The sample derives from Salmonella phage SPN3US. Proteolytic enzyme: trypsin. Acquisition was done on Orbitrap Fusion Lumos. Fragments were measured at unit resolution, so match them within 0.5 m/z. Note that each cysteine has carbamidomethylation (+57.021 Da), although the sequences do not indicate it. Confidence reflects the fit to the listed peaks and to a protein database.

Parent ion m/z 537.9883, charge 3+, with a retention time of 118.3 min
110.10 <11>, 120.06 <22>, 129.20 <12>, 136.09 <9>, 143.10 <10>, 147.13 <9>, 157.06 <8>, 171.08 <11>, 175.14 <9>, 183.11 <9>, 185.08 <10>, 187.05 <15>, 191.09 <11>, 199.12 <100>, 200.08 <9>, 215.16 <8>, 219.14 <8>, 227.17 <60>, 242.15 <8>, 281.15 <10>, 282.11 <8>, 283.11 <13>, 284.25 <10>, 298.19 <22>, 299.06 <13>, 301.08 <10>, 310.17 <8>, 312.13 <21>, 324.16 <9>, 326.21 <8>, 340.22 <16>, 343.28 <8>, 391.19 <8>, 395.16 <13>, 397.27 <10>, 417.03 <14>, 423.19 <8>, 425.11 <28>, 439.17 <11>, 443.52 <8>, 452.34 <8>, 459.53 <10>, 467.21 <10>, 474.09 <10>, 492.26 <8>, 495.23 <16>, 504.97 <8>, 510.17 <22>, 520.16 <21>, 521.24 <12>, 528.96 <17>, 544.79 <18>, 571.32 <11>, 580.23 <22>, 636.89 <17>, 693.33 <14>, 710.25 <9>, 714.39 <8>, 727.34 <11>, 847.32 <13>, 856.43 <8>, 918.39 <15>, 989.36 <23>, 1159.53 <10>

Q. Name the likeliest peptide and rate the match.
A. LILIAVAAHDIFSTK
Match probability: 0.99
Other possibilities: nothing close

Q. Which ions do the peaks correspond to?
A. 110.10 (immonium H), 120.06 (immonium F), 147.13 (y1), 199.12 (a2), 227.17 (b2), 298.19 (y5^2+), 312.13 (a3 or b6^2+), 340.22 (b3), 425.11 (y12^3+), 459.53 (y8^2+), 495.23 (y9^2+), 544.79 (y10^2+), 580.23 (y11^2+), 636.89 (y12^2+), 693.33 (y13^2+ or y6-NH3), 710.25 (y6), 847.32 (y7), 918.39 (y8), 989.36 (y9), 1159.53 (y11)

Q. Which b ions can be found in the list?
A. b2 and b3.

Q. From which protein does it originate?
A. Putative HD domain protein (SPN3US_0251, G5DEZ4), residues 55 to 69.